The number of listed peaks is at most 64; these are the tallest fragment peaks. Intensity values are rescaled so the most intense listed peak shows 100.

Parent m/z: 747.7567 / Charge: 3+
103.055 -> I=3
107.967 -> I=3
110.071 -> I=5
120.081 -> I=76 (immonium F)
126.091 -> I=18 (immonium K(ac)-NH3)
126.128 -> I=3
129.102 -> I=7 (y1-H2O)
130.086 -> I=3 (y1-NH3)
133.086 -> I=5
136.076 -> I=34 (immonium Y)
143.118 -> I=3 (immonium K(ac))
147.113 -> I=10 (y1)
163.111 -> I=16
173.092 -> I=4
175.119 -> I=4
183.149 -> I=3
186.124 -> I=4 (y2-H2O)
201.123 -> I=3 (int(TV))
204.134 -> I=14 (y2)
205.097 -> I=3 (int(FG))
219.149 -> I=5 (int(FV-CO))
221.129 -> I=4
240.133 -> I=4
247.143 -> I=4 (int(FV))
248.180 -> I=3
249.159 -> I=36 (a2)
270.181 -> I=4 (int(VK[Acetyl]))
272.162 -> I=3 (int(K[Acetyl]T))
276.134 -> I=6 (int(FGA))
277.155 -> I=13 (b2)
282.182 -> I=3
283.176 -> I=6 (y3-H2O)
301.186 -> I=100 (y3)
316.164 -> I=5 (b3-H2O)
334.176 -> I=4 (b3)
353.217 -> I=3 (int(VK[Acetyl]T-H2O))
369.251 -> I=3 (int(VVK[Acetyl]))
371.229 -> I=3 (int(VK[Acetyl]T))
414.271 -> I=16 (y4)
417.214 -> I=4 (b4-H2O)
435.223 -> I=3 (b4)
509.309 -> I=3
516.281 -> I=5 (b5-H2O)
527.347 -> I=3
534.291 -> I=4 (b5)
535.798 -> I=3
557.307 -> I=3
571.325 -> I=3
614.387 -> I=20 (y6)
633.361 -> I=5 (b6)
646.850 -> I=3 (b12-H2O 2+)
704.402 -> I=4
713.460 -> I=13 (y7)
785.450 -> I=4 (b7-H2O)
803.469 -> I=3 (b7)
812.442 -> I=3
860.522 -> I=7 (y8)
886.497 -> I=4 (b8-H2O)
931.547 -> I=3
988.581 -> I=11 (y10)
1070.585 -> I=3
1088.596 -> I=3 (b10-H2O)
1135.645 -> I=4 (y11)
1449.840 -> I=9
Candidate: YLGTVVK[Acetyl]TTTFGAFVSLLPGK
Chance of being right: 99%
Formula: C107H169N23O29; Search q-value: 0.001; Observed mass: 2240.248 Da

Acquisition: The sample originates from Streptomyces coelicolor. The study maps lysine acetylation and succinylation in Streptomyces coelicolor and tests how deleting the sirtuin-type deacylases CobB1 and CobB2 changes them. Wild type was profiled for the acetylome, and wild type, ∆SccobB1 and ∆SccobB2 were quantified in three biological replicates after antibody enrichment of acetylated or succinylated peptides. The sample: strain: M145; material: mycelium cells; medium: TSB with 50 mM glucose; time: log phase, 2 days. The digest was prepared with trypsin. The instrument in this experiment was Q Exactive HF-X; ions were fragmented by HCD.